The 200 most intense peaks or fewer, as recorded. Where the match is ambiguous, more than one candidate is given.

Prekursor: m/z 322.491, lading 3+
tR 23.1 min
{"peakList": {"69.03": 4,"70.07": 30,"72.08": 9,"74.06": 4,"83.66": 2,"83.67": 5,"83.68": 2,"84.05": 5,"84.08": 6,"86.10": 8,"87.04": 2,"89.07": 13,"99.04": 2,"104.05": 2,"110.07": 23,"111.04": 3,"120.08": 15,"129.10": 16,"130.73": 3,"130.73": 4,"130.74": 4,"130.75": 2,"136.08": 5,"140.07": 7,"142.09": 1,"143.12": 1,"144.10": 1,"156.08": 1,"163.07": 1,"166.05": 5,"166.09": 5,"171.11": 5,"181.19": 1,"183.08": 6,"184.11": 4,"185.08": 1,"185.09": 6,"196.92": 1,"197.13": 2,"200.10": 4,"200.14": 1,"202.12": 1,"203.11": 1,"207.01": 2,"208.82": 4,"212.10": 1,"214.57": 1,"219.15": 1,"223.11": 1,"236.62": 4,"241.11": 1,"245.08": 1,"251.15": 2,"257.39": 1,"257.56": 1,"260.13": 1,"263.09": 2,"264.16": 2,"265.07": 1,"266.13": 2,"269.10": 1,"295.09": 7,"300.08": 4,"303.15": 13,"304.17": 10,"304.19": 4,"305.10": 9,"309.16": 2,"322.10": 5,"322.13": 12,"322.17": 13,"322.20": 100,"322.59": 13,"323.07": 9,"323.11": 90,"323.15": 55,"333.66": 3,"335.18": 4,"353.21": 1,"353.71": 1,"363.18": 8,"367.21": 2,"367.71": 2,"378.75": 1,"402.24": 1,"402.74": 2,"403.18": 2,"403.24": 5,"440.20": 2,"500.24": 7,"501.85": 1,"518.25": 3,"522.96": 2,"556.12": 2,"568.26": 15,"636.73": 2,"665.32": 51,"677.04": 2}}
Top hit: AQTPGAHHF
Confidence: very high, 99%
Elemental formula: C43H60N14O12
Calculated mass: 964.4515 Da
Share of listed intensity explained: 27%
Bonds covered: 6 of 8
From protein: Mediator of RNA polymerase II transcription subunit 26 (MED26, O95402)
Residues the ladder does not order: A1-Q2, G5-A6
Peaks accounted for: 166.09 (y1 +F), 303.15 (y2 +H), 440.20 (y3 +H), 568.26 (y5 +GA), 665.32 (y6 +P), 200.10 (b2 +AQ), 183.08 (b2-NH3), 266.13 (int. GAH), 363.18 (int. PGAH), 403.18 (int. GAHH), 500.24 (int. PGAHH), 70.07 (Imm-P), 74.06 (Imm-T), 84.05 (Imm-Q-NH3), 110.07 (Imm-H), 120.08 (Imm-F)

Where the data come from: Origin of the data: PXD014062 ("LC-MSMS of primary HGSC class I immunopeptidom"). The sample was obtained from Homo sapiens. Recorded for this sample: material: ovarian tumor tissue; clinical group: high-grade serous ovarian carcinoma; extract: MHC class I immunoprecipitated peptides (W6/32). No protease was used to prepare these peptides. The instrument was Q Exactive HF.